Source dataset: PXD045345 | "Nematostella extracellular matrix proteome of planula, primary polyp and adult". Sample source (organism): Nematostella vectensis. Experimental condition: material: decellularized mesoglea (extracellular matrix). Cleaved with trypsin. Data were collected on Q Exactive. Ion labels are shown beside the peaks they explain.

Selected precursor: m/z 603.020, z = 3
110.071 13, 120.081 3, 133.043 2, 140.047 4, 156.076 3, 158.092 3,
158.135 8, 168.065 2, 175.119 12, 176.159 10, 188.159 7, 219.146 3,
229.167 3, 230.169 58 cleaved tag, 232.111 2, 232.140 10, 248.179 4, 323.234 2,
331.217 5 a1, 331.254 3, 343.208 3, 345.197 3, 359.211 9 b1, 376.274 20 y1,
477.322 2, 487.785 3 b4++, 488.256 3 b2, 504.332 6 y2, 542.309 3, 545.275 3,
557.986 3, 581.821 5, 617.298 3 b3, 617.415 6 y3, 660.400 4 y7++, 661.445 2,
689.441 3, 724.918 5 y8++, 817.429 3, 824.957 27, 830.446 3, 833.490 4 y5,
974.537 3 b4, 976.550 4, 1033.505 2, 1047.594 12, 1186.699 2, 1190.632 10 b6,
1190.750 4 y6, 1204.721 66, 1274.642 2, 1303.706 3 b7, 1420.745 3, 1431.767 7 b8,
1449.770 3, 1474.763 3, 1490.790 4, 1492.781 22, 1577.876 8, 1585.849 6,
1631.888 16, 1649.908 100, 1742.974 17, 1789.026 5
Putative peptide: [+229.1629]-EEEK[+229.1629]SELQK[+229.1629] 99%
Explained intensity: 26%
Bonds covered: 7 of 8